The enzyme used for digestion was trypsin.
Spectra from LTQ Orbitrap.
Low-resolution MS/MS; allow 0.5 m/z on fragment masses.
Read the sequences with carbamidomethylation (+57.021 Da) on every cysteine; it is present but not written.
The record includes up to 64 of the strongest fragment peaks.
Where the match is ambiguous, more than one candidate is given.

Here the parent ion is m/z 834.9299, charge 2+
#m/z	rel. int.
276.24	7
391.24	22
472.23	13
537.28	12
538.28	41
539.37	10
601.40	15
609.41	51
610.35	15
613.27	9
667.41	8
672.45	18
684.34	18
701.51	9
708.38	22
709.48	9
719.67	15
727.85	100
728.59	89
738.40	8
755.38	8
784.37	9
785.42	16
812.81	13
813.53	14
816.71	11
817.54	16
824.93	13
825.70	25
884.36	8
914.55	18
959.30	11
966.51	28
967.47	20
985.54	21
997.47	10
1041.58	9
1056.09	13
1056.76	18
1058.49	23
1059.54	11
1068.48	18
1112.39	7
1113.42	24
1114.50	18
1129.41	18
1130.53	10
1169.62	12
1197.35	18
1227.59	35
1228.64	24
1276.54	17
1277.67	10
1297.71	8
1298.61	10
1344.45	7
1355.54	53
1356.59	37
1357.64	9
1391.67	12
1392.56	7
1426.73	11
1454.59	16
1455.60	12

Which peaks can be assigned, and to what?
601.40 = y5, 672.45 = y6 +A, 785.42 = y7 +L, 914.55 = y8 +E, 985.54 = y9 +A, 1056.76 = y10 +A, 1169.62 = y11 +L, 1297.71 = y12 +Q, 1426.73 = y13 +E, 613.27 = b5, 684.34 = b6 +A, 755.38 = b7 +A, 884.36 = b8 +E, 997.47 = b9 +L, 1068.48 = b10 +A, 1344.45 = b12 +EF, 667.41 = b6-NH3, 738.40 = b7-NH3, 472.23 = y4 or a4

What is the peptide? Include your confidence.
NQEQLAAELAEFTAK[+6.0201] (confidence 99%)

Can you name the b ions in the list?
b5, b6, b7, b8, b9, b10 and b12.

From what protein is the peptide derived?
Radixin (Rdx, P26043), residues 413 to 427.

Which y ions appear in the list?
y5, y6, y7, y8, y9, y10, y11, y12 and y13.